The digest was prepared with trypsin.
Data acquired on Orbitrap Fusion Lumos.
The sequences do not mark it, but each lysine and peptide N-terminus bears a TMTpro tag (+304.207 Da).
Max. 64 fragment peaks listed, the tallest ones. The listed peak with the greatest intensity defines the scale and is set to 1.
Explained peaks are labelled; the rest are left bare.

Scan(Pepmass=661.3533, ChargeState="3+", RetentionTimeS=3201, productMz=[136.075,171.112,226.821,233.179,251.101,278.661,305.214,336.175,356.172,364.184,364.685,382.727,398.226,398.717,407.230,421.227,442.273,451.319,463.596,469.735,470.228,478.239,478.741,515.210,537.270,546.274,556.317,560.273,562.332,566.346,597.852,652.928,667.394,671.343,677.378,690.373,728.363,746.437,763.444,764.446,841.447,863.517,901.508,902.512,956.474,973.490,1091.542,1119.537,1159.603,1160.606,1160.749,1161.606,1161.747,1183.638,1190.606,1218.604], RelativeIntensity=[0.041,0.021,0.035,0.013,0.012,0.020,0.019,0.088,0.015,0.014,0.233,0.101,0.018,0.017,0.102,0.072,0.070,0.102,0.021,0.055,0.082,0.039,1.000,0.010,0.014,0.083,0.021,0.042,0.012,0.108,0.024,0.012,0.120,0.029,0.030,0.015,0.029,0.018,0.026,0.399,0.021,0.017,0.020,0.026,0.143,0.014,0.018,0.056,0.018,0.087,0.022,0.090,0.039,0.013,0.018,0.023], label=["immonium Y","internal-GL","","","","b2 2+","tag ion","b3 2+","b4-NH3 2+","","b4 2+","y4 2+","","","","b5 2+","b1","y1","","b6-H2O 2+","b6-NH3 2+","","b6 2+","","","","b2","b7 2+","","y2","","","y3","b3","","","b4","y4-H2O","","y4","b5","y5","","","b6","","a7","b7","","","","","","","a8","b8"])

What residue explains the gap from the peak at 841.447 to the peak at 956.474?
The spacing comes out at 115.027. That corresponds to aspartate (D), residue mass 115.027.

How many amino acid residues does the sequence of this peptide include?
12 residues.

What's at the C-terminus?
Lysine (K).

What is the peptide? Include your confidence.
1. HNDGLDYVPTDK, 99%

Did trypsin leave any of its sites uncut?
Zero missed sites.